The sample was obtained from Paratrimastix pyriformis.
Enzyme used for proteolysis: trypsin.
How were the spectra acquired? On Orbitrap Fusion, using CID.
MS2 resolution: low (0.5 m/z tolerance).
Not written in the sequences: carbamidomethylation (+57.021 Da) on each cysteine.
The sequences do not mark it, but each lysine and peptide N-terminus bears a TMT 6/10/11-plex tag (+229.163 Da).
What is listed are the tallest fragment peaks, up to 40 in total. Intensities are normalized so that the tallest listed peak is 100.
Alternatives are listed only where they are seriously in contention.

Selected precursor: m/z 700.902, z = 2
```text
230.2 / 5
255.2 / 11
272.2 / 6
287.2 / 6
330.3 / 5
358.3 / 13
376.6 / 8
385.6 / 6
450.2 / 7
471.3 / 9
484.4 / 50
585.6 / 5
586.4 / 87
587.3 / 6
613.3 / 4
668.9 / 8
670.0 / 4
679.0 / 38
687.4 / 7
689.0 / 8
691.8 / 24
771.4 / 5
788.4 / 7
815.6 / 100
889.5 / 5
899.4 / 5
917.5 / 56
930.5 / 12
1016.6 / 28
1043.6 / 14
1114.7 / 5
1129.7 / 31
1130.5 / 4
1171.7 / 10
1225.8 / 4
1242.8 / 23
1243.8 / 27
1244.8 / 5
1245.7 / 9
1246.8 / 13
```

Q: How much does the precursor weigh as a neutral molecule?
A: 1399.789 Da, from (m/z − 1.00728) × 2.

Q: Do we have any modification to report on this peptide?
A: No modifications to list.

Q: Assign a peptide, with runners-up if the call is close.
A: GALDTTEVLPR
Posterior probability: 99%

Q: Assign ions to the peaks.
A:
255.2 y2-NH3
272.2 y2
287.2 b1
330.3 a2
358.3 b2
471.3 b3
484.4 y4
586.4 b4
587.3 b4+i
613.3 y5
687.4 b5
691.8 precursor-H2O^2
771.4 b6-NH3
788.4 b6
815.6 y7
889.5 a7
899.4 b7-H2O
917.5 b7
930.5 y8
1016.6 b8
1043.6 y9
1114.7 y10
1129.7 b9